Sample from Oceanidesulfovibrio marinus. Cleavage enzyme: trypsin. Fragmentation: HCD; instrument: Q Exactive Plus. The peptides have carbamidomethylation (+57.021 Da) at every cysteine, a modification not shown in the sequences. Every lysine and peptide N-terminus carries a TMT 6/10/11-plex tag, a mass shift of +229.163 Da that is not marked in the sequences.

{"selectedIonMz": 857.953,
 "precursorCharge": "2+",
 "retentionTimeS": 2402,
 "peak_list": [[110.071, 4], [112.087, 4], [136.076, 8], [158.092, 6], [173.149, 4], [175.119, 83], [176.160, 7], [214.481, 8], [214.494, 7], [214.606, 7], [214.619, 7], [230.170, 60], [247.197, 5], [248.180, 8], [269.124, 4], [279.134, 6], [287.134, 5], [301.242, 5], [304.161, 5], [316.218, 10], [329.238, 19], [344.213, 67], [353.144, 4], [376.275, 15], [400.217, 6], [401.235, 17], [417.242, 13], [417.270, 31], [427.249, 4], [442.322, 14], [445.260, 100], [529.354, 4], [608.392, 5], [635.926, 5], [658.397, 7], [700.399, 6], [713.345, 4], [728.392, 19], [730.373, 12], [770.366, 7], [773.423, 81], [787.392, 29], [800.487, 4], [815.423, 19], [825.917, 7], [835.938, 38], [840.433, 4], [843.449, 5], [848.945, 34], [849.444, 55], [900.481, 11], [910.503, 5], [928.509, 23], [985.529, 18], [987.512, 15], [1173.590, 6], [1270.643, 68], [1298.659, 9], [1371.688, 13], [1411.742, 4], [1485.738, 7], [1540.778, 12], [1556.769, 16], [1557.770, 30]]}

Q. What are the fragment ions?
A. y1 +R (175.12) | y2 +E (304.16) | y3 +L (417.24) | y6 +PSE (730.37) | y7 +G (787.39) | y8 +L (900.48) | y9 +S (987.51) | y10 +W (1173.59) | y11 +P (1270.64) | y12 +T (1371.69) | b1 +N (344.21) | b2 +T (445.26) | b4 +PW (728.39) | b5 +S (815.42) | b6 +L (928.51) | b7 +G (985.53) | b10 +PSE (1298.66) | b11 +L (1411.74) | b12 +E (1540.78) | y1-17 (158.09) | y2-17 (287.13) | y3-17 (400.22) | y6-17 (713.35) | y7-17 (770.37) | b2-18 (427.25) | b6-18 (910.50) | a1 (316.22) | a4 (700.40) | parent-18^2+ (848.95) | parent-17^2+ (849.44) | imm R-17 (112.09) | intact tag (230.17)

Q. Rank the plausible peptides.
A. NTPWSLGPSELER, firm

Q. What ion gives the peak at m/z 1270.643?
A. It is y11 at m/z 1270.643: the last 11 residues (PWSLGPSELER), charge 1+.

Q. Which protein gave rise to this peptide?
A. Chemotaxis protein (DQK91_13875, A0A6P1ZE19), residues 763 to 775.

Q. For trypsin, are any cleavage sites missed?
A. No missed sites.

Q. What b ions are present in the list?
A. b1, b2, b4, b5, b6, b7, b10, b11 and b12.